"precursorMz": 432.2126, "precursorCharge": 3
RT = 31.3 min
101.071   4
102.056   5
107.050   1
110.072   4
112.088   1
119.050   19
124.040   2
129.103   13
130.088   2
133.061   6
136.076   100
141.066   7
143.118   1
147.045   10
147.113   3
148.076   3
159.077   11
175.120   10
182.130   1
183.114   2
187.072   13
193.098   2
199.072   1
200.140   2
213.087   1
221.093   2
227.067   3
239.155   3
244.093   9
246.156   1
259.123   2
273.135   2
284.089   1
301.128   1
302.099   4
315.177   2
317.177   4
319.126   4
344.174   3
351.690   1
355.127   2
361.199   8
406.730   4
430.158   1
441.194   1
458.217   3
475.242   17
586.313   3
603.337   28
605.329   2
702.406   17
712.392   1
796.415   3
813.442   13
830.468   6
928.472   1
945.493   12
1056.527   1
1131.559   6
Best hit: YGEDQVKNWR
Confidence: 99%
Alternatives: none close
Formula: C57H83N17O18; From protein: 2,3-bisphosphoglycerate-dependent phosphoglycerate mutase (gpmA, A0A0B7GTS8); Residues the ladder does not order: none
Ions assigned:
Imm-Q	101.07
Imm-E	102.06
Imm-R-17	112.09
Imm-Y	136.08
internal-GE-28	159.08
y1	175.12
internal-GE	187.07
a2	193.10
b2	221.09
internal-DQ	244.09
internal-NW-28	273.14
internal-GED-18	284.09
internal-NW	301.13
internal-GED	302.10
y2-17	344.17
y2	361.20
internal-GEDQ	430.16
y3-17	458.22
y3	475.24
y4-17	586.31
y4	603.34
y5	702.41
y6-17	813.44
y6	830.47
y7-17	928.47
y7	945.49
y8-18	1056.53
y9	1131.56

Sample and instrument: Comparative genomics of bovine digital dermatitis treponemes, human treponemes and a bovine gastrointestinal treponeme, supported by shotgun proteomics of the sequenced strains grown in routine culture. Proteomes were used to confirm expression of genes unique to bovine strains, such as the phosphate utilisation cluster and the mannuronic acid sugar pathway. Experimental condition: material: cell pellet. Protease used: trypsin. Run on Q Exactive.